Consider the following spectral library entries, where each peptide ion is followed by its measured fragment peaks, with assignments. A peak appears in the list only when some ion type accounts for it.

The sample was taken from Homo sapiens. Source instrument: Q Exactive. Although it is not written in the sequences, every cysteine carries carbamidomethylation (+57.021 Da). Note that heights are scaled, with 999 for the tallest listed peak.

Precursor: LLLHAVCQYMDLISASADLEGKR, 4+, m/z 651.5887
199.179/372 <a2>
201.122/212 <internal-IS>
227.174/166 <b2>
229.118/214 <internal-DL>
247.073/276 <internal-MD>
360.159/306 <internal-MDL>
394.712/144 <y7++>
410.138/234 <internal-YMD>
438.231/145 <y8++>
473.750/289 <y9++>
517.268/555 <y10++>
548.354/217 <b5>
573.811/314 <y11++>
647.427/249 <b6>
687.865/318 <y13++>
717.382/305 <y6>
753.383/294 <y14++>
788.421/190 <y7>
807.451/204 <b7>
875.453/661 <y8>
935.506/263 <b8>
946.490/418 <y9>
1033.517/999 <y10>
Confidence: almost certain